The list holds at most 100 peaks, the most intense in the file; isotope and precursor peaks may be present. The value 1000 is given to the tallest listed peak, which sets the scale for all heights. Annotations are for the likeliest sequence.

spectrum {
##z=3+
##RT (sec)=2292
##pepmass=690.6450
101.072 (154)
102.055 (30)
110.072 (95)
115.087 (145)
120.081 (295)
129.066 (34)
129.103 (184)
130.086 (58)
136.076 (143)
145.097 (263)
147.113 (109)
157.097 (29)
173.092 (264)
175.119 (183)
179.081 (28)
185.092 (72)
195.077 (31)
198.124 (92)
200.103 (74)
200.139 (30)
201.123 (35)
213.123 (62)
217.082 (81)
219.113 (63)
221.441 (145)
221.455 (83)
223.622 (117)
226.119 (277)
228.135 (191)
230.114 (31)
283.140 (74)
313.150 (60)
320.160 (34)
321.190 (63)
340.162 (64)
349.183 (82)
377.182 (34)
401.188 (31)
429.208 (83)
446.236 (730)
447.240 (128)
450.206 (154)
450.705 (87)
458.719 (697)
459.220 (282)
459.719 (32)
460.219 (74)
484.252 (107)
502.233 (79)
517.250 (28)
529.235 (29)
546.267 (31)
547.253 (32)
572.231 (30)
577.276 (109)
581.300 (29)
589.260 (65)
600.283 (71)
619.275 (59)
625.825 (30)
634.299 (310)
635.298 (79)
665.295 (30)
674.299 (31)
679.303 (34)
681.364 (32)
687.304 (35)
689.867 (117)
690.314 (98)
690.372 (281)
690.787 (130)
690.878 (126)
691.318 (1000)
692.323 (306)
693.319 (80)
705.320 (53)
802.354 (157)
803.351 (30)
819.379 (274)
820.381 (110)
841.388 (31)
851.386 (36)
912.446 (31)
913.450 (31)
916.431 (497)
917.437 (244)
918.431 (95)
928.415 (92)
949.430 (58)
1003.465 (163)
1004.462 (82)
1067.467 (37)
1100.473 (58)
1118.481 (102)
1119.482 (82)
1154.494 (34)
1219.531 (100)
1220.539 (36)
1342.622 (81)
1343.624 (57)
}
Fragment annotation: 175.119 [y1], 349.183 [y3], 446.236 [y4], 223.622 [y4++], 577.276 [y5], 634.299 [y6], 819.379 [y8], 916.431 [y9], 458.719 [y9++], 1003.465 [y10], 502.233 [y10++], 1118.481 [y11], 1219.531 [y12], 674.299 [y13++], 949.430 [y19++], 173.092 [b2], 320.160 [b3], 377.182 [b4], 851.386 [b9], 1067.467 [b11], 1154.494 [b12], 429.208 [y4-NH3], 802.354 [y8-NH3], 401.188 [y8-H2O++], 450.206 [y9-NH3++], 1100.473 [y11-H2O], 665.295 [y13-H2O++], 547.253 [b6-H2O], 705.320 [b8-H2O], 145.097 [a2], 157.097 [internal-SP-CO], 185.092 [internal-SP], 198.124 [internal-PQ-CO], 200.103 [internal-AQ], 217.082 [internal-TD], 219.113 [internal-AF], 226.119 [internal-PQ], 230.114 [internal-QT], 283.140 [internal-PQG], 313.150 [internal-SPQ], 340.162 [internal-PQGG], 101.072 [Imm-Q], 120.081 [Imm-F], 447.240 [y4 M+1], 450.705 [y9-NH3++ M+1], 459.220 [y9++ M+1], 459.719 [y9++ M+2], 635.298 [y6 M+1], 803.351 [y8-NH3 M+1], 820.381 [y8 M+1], 917.437 [y9 M+1], 1004.462 [y10 M+1], 1119.482 [y11 M+1], 1220.539 [y12 M+1]
Best match: TAFGTSSAQTDSPQGGMPSSR
Assignment confidence: 0.99
Mods: none
Theoretical neutral mass: 2068.9120 Da
Precursor mass error: +0.6 ppm
Protein: Zinc finger protein 217 (ZNF217, O75362)
Position in protein: 242-262
Species: Homo sapiens
Precursor neutral mass: 2068.913 Da
Order taken from the database: T1-A2, T5-A8, Q14-G15

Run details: Sample organism: Homo sapiens. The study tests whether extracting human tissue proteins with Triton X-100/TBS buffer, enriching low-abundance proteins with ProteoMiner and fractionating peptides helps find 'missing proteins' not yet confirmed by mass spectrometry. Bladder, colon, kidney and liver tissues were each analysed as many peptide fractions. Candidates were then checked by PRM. Conditions of this sample: material: bladder tissue; method: LC-MS/MS, Q Exactive HF. enzyme=trypsin. Spectra were acquired by HCD fragmentation.